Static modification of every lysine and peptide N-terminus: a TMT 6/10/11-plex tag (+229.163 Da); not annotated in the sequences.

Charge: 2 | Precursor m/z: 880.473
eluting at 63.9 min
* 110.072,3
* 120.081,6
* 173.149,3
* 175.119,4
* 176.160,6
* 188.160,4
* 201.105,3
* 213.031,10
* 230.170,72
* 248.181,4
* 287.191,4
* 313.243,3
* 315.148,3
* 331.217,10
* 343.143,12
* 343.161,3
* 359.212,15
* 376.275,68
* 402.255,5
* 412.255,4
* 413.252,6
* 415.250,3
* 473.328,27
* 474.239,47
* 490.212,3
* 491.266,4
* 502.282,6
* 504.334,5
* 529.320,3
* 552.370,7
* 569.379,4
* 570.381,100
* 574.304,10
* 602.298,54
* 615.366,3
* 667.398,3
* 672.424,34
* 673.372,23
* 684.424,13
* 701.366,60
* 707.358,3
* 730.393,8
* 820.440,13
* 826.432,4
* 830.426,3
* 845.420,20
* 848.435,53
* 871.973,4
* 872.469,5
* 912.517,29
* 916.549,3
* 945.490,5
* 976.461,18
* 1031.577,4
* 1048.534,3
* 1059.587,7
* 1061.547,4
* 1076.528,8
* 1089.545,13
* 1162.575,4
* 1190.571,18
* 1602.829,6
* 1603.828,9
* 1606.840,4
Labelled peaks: {"376.275": "y1", "473.328": "y2", "570.381": "y3", "684.424": "y4", "912.517": "y6", "1059.587": "y7", "359.212": "b1", "474.239": "b2", "602.298": "b3", "701.366": "b4", "848.435": "b5", "945.490": "b6", "1076.528": "b7", "1190.571": "b8", "552.370": "y3-18", "667.398": "y4-17", "830.426": "b5-18", "331.217": "a1", "574.304": "a3", "673.372": "a4", "820.440": "a5", "1048.534": "a7", "1162.575": "a8", "343.143": "int. PMN", "343.161": "int. DQV", "490.212": "int. FPMN", "120.081": "immonium F", "230.170": "intact tag"}
Matches:
- EDQVFPMNPPK	high
Modifications: only the fixed ones
Formula: C74[13C]8H128N16[15N]2O22S
Calculated monoisotopic mass: 1758.9380 Da
Share of listed intensity explained: 75%
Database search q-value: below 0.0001
Residues whose order the peaks leave open: none

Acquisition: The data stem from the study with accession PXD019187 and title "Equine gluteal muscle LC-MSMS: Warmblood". The biological source of the sample is Equus caballus. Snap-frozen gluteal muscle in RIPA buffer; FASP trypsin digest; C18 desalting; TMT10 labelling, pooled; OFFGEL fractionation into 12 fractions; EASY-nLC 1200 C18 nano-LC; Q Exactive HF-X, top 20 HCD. Recorded for this sample: strain: Warmblood; material: gluteus medius muscle; mixed groups: myofibrillar myopathy and control horses in one TMT10 set; extract: RIPA buffer protein extract, tryptic peptides. The digesting enzyme was trypsin.